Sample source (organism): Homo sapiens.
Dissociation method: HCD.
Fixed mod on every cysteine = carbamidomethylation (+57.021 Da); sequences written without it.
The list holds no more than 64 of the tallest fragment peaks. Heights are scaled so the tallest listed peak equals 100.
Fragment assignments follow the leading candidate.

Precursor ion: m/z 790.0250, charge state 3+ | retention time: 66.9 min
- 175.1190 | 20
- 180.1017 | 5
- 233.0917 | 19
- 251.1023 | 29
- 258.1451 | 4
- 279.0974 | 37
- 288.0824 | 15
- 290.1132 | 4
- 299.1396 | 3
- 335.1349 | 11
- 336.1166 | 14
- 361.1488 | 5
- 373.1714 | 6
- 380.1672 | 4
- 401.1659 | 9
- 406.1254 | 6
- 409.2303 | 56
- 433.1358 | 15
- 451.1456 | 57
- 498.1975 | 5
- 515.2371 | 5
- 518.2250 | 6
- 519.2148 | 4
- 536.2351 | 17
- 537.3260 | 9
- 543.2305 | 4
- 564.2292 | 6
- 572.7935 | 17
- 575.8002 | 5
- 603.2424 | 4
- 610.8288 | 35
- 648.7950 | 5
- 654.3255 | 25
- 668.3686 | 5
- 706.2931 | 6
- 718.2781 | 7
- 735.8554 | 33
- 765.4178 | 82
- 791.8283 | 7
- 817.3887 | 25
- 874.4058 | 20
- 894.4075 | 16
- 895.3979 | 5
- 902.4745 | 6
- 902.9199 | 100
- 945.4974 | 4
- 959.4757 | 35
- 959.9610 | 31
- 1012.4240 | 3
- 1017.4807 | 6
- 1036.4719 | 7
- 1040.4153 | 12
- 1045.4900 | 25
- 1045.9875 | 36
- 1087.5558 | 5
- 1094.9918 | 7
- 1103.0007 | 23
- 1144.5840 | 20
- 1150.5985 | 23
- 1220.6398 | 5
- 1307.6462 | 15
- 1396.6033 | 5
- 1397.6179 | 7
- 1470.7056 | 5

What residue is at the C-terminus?
Arginine, symbol R.

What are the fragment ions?
y1 +R 175.1190, y3 +PH 409.2303, y4 +K 537.3260, y5 +M 668.3686, y6 +P 765.4178, y7 +H 902.4745, y9 +QG 1087.5558, y10 +G 1144.5840, y10++ 572.7935, y11 +Y 1307.6462, y11++ 654.3255, y12 +Y 1470.7056, y12++ 735.8554, y13++ +Y 817.3887, y14++ +N 874.4058, y15++ +G 902.9199, y18++ +GDI 1045.4900, y19++ +D 1103.0007, b2 +YD 279.0974, b3 +G 336.1166, b4 +D 451.1456, b5 +I 564.2292, y15-NH3++ 894.4075, y18-H2O++ 1036.4719, b4-H2O 433.1358, b6-H2O 603.2424, a2 251.1023, a5 536.2351, internal-DGD 288.0824, internal-GNY 335.1349, internal-GQGH 380.1672, internal-DGDI 401.1659, internal-GNYY 498.1975, y18++ iso1 1045.9875

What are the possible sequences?
YDGDIGNYYYGQGHPMKPHR, 99%

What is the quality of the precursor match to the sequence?
The deviation from the calculated m/z of 790.0236 is +1.7 ppm.

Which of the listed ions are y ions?
y1, y3, y4, y5, y6, y7, y9, y10, y11, y12, y13, y14, y15, y18 and y19.

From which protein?
Histone deacetylase 2 (HDAC2, Q92769), residues 16 to 35.